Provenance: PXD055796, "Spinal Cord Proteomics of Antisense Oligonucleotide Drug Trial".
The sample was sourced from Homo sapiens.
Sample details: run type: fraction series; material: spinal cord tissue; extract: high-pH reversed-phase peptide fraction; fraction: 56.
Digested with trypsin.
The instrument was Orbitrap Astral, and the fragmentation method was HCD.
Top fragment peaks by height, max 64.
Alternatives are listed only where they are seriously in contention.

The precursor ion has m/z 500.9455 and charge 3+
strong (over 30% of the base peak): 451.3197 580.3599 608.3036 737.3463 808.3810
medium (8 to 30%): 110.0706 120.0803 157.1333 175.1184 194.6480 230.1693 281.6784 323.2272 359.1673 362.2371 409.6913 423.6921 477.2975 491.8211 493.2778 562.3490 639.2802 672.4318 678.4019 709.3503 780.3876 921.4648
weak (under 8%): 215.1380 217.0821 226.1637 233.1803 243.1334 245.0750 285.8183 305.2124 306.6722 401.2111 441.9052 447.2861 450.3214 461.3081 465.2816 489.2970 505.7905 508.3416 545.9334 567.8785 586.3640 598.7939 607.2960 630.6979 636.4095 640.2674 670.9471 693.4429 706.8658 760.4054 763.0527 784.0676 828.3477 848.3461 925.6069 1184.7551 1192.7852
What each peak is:
mz,ion
451.32,y1
226.16,y1(2+)
580.36,y2
693.44,y3
362.24,b1
493.28,b2
608.30,b3
737.35,b4
808.38,b5
921.46,b6
562.35,y2-18
281.68,y2-18(2+)
465.28,a2
709.35,a4
780.39,a5
215.14,int. LE-28
217.08,int. N[Deamidated]E-28
243.13,int. LE
245.08,int. N[Deamidated]E
305.21,whole tag
Leading candidate: [TMTpro]-GMN[Deamidated]EALEK[TMTpro]
How sure: very strong
Modifications: a TMTpro tag on the N-terminus, deamidation on N3 and a TMTpro tag on K8
Formula: C52[13C]14H111N11[15N]4O21S
Calculated mass: 1499.8151 Da
Mass error: -0.3 ppm
Share of listed intensity explained: 62%
Backbone bonds with an ion: 7 of 7
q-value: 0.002
Protein match: Neurofilament light polypeptide (NEFL, P07196)
Location: 324-331
Measured neutral mass: 1499.815 Da
Residues whose order the peaks leave open: none